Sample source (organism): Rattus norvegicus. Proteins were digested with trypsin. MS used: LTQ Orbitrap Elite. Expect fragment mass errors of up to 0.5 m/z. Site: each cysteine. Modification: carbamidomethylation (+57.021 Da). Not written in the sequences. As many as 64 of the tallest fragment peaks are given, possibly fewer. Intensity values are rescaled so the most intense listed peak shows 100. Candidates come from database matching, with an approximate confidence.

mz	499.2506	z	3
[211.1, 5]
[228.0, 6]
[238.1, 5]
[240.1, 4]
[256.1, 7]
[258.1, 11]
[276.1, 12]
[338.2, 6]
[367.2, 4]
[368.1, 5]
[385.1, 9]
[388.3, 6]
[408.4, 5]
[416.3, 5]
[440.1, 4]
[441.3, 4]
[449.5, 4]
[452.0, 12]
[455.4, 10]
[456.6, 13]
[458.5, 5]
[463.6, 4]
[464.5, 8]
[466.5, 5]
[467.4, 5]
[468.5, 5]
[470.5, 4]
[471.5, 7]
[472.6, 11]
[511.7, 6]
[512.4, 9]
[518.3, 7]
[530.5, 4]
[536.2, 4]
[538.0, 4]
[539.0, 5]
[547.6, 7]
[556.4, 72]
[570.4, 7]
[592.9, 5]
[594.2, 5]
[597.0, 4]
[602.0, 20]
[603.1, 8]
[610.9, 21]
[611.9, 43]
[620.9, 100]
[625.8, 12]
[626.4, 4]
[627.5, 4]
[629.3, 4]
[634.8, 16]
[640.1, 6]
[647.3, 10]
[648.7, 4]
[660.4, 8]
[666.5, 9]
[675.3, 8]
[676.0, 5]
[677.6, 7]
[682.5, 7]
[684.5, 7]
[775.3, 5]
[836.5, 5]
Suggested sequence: (fo)-NLEAQHKELEEK (prob. 80%) / something else (prob. 20%)
Measured neutral mass: 1494.730 Da
Marked peaks:
  238.1 b2-H2O
  256.1 b2
  258.1 y2-H2O
  276.1 y2
  368.1 b3-NH3
  385.1 b3
  452.0 y11^3+
  456.6 y7^2+
  518.3 y4
  556.4 y9^2+
  602.0 b10-H2O^2+
  610.9 b10^2+
  611.9 y10-H2O^2+
  620.9 y10^2+
  647.3 y5
  666.5 b11-H2O^2+
  675.3 b11^2+
  775.3 y6